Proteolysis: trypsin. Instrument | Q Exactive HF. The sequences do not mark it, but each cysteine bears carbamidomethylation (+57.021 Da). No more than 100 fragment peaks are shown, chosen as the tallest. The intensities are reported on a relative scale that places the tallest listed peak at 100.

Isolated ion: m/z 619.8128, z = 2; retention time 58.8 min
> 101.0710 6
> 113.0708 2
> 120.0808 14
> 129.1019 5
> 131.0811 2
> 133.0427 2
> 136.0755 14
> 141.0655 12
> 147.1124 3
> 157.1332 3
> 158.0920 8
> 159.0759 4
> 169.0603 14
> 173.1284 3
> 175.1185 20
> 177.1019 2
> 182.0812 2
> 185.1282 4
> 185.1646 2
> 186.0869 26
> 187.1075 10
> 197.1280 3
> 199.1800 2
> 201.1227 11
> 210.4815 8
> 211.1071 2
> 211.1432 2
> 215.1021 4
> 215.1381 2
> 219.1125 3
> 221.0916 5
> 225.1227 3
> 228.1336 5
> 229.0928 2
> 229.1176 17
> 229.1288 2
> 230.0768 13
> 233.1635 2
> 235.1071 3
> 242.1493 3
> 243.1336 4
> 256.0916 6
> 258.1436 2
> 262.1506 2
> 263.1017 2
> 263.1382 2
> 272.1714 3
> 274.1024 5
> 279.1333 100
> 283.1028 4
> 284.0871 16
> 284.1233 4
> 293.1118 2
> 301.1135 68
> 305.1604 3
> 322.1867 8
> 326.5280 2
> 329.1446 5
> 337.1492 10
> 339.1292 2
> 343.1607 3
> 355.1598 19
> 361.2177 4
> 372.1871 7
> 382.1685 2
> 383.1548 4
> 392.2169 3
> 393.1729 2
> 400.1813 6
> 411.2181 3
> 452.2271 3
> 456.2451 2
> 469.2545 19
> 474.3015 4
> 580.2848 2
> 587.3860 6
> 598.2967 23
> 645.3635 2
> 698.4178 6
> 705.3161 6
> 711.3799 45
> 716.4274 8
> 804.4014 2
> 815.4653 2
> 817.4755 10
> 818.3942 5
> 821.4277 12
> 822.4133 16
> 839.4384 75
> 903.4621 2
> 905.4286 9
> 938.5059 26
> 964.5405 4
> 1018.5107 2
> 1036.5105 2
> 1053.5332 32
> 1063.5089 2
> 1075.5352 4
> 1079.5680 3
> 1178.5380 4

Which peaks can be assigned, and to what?
839.4384: y6
301.1135: b3
711.3799: y5
1053.5332: y8
186.0869: b2
938.5059: y7
598.2967: y4
175.1185: y1
469.2545: y3
284.0871: b3-NH3
822.4133: y6-NH3
120.0808: Imm-F
169.0603: b2-NH3
230.0768: int(ND)
821.4277: y6-H2O
187.1075: int(DV-CO)
322.1867: y2
158.0920: a2
372.1871: a4
400.1813: b4
101.0710: Imm-Q
329.1446: int(NDV)
228.1336: int(VQ)
383.1548: b4-NH3
243.1336: int(LE)
283.1028: b3-H2O
215.1021: int(DV)
305.1604: y2-NH3
343.1607: int(DVQ)
242.1493: int(QL)
411.2181: y6-H2O^2
452.2271: y3-NH3
225.1227: int(LE-H2O)
580.2848: y4-H2O
215.1381: int(LE-CO)
1036.5105: y8-NH3
456.2451: int(DVQL)
382.1685: b4-H2O

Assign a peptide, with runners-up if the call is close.
ANDVQLEFFR (near certain)
Likely interfering peptide: ASDFTELIVSR, 2+, precursor 619.33. Ions: b2 159.0759, y2 262.1506, b3 274.1024, y3 361.2177, y4 474.3015, y5 587.3860, y6 716.4274, y7 817.4755, y8 964.5405, y9 1079.5680